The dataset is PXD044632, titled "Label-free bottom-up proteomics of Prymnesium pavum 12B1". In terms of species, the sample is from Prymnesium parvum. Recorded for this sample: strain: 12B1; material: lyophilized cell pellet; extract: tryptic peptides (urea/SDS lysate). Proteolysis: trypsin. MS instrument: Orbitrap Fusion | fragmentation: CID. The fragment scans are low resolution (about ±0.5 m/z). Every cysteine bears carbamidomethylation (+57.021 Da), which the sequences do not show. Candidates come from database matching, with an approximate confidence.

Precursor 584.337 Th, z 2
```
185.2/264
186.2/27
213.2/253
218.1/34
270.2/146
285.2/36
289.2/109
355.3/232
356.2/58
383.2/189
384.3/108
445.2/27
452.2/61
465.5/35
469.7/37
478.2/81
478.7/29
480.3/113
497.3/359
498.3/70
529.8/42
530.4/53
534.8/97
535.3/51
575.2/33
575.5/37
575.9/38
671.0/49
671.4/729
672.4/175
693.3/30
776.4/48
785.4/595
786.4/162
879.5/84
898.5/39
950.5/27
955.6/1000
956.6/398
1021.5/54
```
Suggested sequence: VIGLNPEGVAAK, probability 99%
Formula: C52H90N14O16; Share of listed intensity explained: 88%; Bonds covered: 9 of 11; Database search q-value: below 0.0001; Protein match: PDZ domain-containing protein (AB1Y20_008294, A0AB34ITX8); Taxon: Prymnesium parvum; Neutral mass: 1166.659 Da
Fragment ions:
```
185.2/264 a2
186.2/27 ?
213.2/253 b2
218.1/34 y2
270.2/146 b3
285.2/36 ?
289.2/109 y3
355.3/232 a4
356.2/58 ?
383.2/189 b4
384.3/108 ?
445.2/27 y5
452.2/61 ?
465.5/35 ?
469.7/37 ?
478.2/81 y10(2+)
478.7/29 ?
480.3/113 b5-NH3
497.3/359 b5
498.3/70 b5 iso1
529.8/42 ?
530.4/53 ?
534.8/97 y11(2+)
535.3/51 ?
575.2/33 ?
575.5/37 precursor-H2O(2+)
575.9/38 ?
671.0/49 ?
671.4/729 y7
672.4/175 y7 iso1
693.3/30 ?
776.4/48 ?
785.4/595 y8
786.4/162 y8 iso1
879.5/84 b9
898.5/39 y9
950.5/27 b10
955.6/1000 y10
956.6/398 y10 iso1
1021.5/54 b11
```